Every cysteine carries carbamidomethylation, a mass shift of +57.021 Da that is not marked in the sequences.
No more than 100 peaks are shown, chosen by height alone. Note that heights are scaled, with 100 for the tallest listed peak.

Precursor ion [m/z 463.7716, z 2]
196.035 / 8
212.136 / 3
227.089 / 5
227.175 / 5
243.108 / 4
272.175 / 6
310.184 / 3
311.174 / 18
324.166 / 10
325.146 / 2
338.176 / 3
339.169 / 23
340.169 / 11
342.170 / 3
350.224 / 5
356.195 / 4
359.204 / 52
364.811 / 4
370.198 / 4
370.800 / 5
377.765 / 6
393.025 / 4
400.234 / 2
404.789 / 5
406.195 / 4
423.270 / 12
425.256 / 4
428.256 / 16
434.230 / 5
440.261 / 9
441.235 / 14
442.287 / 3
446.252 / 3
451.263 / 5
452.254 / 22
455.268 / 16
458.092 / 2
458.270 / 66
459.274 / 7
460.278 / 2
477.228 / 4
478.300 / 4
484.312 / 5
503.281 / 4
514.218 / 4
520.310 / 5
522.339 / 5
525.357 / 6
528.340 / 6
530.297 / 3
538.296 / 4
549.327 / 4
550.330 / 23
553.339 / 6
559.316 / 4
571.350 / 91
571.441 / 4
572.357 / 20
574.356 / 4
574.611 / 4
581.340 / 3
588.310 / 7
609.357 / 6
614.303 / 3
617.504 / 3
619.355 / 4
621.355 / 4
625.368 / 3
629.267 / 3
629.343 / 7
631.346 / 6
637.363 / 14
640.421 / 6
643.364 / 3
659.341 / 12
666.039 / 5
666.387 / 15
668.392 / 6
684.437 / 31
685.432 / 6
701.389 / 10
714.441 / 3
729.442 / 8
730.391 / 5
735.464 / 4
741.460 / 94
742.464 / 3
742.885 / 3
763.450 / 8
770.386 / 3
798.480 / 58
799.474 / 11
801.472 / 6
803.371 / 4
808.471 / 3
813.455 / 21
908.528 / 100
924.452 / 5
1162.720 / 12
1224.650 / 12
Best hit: QGGLLVSPR
How sure: firm
Calculated monoisotopic mass: 925.5345 Da
Precursor mass error: -6.3 ppm
Share of listed intensity explained: 49%
Cleavages seen: 6 of 8
Protein match: Fibroin 2C (A0A8K1W4D4)
Observed mass: 925.529 Da
Stretches of unproven order: S7-R9
Annotation: 359.204 = y3+ | 458.270 = y4+ | 571.350 = y5+ | 684.437 = y6+ | 741.460 = y7+ | 798.480 = y8+ | 243.108 = b3+ | 356.195 = b4+ | 440.261 = y4-H2O+ | 553.339 = y5-H2O+ | 339.169 = b4-NH3+ | 451.263 = b5-H2O+ | 452.254 = b5-NH3+ | 550.330 = b6-H2O+ | 637.363 = b7-H2O+ | 227.175 = internal LL | 340.169 = b4-NH3+ 13C | 459.274 = y4+ 13C | 460.278 = y4+ 13C2 | 572.357 = y5+ 13C | 742.464 = y7+ 13C

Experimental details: The sample was digested using trypsin. Recorded on timsTOF Pro.